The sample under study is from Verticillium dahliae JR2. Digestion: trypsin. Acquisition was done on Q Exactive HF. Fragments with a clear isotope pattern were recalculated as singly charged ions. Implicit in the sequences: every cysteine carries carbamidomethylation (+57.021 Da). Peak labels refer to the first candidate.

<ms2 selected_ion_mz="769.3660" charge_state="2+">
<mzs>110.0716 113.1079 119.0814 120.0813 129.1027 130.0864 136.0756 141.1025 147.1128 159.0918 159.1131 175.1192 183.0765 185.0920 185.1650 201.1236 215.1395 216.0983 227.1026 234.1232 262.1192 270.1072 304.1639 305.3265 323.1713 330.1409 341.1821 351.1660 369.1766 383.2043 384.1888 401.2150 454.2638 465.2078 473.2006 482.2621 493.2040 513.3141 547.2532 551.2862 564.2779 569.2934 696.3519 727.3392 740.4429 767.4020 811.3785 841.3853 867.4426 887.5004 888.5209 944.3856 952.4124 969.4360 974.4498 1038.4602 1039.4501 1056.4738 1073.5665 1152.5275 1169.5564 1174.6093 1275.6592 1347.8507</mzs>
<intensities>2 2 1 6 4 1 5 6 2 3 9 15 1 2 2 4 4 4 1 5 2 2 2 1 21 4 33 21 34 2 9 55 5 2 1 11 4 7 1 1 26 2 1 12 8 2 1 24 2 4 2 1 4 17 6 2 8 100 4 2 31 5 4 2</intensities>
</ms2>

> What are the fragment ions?
175.12	y1 +R
304.16	y2 +E
401.22	y3 +P
564.28	y4 +Y
727.34	y5 +Y
841.39	y6 +N
969.44	y7 +Q
1056.47	y8 +S
1169.56	y9 +I
183.08	b2 +[Gln->pyro-Glu]-QA
270.11	b3 +S
369.18	b4 +V
482.26	b5 +I
569.29	b6 +S
974.45	b9 +QNY
383.20	y3-H2O
384.19	y3-NH3
547.25	y4-NH3
952.41	y7-NH3
1038.46	y8-H2O
1039.45	y8-NH3
1152.53	y9-NH3
351.17	b4-H2O
551.29	b6-H2O
341.18	a4
454.26	a5
201.12	int. IS
216.10	int. SQ
227.10	int. PE
330.14	int. SQN
493.20	int. SQNY
136.08	imm Y

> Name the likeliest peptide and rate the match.
[Gln->pyro-Glu]-QASVISQNYYPER (secure, 99%)

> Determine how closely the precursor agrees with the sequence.
Calculated m/z: 769.3677; error: -2.2 ppm.

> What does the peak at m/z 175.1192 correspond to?
The signal at m/z 175.1192 is annotated y1: the last residue (R), charge 1+.

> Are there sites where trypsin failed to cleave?
Missed sites: 0.